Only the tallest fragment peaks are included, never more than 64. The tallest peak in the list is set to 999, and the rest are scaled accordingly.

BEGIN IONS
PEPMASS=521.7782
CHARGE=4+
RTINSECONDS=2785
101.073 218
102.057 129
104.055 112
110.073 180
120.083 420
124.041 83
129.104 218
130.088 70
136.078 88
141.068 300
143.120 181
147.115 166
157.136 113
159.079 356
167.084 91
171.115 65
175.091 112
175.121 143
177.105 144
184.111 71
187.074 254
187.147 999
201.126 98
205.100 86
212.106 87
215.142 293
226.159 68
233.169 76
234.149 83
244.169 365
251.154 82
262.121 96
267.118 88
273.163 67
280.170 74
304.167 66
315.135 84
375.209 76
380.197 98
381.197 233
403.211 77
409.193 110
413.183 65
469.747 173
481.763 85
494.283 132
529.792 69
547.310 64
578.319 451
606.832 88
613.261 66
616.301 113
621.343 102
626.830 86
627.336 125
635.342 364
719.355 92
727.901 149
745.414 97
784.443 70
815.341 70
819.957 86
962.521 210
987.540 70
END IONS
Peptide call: GEQMAILEHLPNHQLEPK 0.99
Modified residues: none
Elemental formula: C91H146N26O28S
Theoretical neutral mass: 2083.0521 Da
Mass error: +15.2 ppm
Bond coverage: 9 of 17
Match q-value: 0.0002
Observed mass: 2083.084 Da
Order taken from the database: G1-E2, L7-E8, H9-L10, P11-E16
Interpreted peaks:
101.07  imm Q
102.06  imm E
104.06  imm M
110.07  imm H
129.10  y1-18
130.09  y1-17
147.12  y1
159.08  a2
187.07  b2
226.16  y2-18
244.17  y2
315.14  b3
380.20  int(LEH)
481.76  y8(2+)
529.79  y9-17(2+)
606.83  y10(2+)
719.36  int(PNHQLE)
727.90  y12(2+)
784.44  y13(2+)
819.96  y14(2+)
962.52  y8

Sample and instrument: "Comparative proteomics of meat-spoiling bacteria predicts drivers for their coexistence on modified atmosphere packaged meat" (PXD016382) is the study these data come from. Enzymatic digestion was performed using trypsin. Instrument: Q Exactive HF-X (fragmentation by HCD).